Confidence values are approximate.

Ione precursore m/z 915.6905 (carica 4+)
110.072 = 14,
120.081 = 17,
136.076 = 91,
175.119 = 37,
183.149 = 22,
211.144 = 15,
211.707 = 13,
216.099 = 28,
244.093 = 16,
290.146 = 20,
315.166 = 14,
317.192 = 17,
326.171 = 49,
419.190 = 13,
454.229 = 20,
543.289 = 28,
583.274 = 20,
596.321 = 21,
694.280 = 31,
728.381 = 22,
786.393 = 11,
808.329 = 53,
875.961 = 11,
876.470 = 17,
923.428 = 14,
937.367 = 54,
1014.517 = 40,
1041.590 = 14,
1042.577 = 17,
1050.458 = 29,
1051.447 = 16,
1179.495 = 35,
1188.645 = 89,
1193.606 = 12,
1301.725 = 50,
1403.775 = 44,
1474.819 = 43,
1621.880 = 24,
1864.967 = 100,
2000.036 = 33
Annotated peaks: 175.119 [y1], 290.146 [y2], 419.190 [y3], 694.280 [y6], 808.329 [y7], 937.367 [y8], 1050.458 [y9], 1179.495 [y10], 543.289 [b5], 596.321 [b11++], 1403.775 [b13], 1474.819 [b14], 1621.880 [b15], 875.961 [b16++], 1864.967 [b17], 1014.517 [b18++], 183.149 [internal-PL-CO], 211.144 [internal-PL], 216.099 [internal-EN-CO], 244.093 [internal-EN], 326.171 [internal-PLD], 454.229 [internal-PLDQ], 583.274 [internal-PLDQE], 110.072 [H immonium], 120.081 [F immonium], 136.076 [Y immonium], 876.470 [b16++ isotope]
Peptide matches: {"RSALDGNLLNHLVAFENYPLDQELENGSMEDR": 0.99}
Chemical formula: C156H243N45O55S | Calculated mass: 3658.7322 Da | Error: +0.2 ppm | Intensity explained: 73% | Source protein: Surfactin synthase subunit 2 (srfAB, Q04747) | Protein positions: 339-370 | Protein's organism: Bacillus subtilis | Order taken from the database: R1-D5, G6-H11, L12-V13, P19-Q22, G27-M29

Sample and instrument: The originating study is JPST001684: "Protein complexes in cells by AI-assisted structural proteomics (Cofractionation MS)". In terms of species, the sample is from Bacillus subtilis subsp. subtilis str. 168. Conditions of this sample: strain: 168. Digestion protease: trypsin. Spectra from Q Exactive.